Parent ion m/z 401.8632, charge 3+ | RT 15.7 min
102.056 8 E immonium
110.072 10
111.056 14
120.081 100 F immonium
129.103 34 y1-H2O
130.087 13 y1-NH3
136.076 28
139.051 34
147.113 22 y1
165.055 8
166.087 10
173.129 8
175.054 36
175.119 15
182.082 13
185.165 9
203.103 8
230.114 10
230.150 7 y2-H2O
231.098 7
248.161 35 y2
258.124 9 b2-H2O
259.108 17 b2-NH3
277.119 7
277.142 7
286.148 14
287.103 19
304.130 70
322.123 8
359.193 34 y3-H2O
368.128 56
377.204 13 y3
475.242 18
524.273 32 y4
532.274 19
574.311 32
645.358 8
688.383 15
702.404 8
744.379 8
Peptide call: M[+15.9949]KEQFFQ[+0.9840]TK
Estimated confidence: 99%
Elemental formula: C54H82N12O17S
Calculated monoisotopic mass: 1202.5642 Da
Precursor error: +3.0 ppm
Explained intensity: 39%
Cleavages seen: 4 of 8
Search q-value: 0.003
Measured neutral mass: 1202.568 Da

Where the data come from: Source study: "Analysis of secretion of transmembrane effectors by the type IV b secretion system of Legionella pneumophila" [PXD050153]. Material from Legionella pneumophila was analysed. The peptides come from proteins digested with trypsin. Fragmentation was carried out by HCD, with Q Exactive as the instrument.